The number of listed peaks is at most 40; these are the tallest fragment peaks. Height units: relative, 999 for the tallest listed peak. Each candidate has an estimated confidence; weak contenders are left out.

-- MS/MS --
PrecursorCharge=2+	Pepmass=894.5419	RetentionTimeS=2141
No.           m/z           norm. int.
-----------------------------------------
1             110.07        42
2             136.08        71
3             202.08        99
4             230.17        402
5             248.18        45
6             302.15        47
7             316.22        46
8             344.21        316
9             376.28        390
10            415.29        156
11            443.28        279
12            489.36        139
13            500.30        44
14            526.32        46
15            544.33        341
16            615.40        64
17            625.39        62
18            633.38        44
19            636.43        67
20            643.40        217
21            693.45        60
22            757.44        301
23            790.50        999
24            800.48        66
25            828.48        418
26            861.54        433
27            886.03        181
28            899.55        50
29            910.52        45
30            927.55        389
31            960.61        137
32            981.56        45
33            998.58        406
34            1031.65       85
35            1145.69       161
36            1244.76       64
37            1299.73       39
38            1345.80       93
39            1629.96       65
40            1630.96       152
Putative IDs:
1. [TMT6plex]-NVTVNAVAPGFIK[TMT6plex] | very high
Formula: C77[13C]8H140N18[15N]2O21; Precursor mass error: -1.0 ppm; Intensity explained: 92%; Protein: 3-oxoacyl-ACP reductase FabG (fabG, A0A411DNT9); Position in protein: 176-188; Neutral mass: 1787.069 Da
Matched peaks: 376.28 is y1, 489.36 is y2, 636.43 is y3, 693.45 is y4, 790.50 is y5, 861.54 is y6, 960.61 is y7, 1031.65 is y8, 1145.69 is y9, 1244.76 is y10, 1345.80 is y11, 344.21 is b1, 443.28 is b2, 544.33 is b3, 643.40 is b4, 757.44 is b5, 828.48 is b6, 927.55 is b7, 998.58 is b8, 1299.73 is b11, 526.32 is b3-H2O, 625.39 is b4-H2O, 910.52 is b7-NH3, 981.56 is b8-NH3, 316.22 is a1, 415.29 is a2, 615.40 is a4, 800.48 is a6, 899.55 is a7, 886.03 is parent-NH3^2, 302.15 is int PGF, 230.17 is tag ion

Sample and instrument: Organism: Chryseobacterium sp. P567. Conditions of this sample: strain: WX1; material: cells; time: 24 h; medium: doxycycline degradation medium. Peptides were generated by digestion with trypsin. Run on Orbitrap Exploris 480, fragmented with HCD.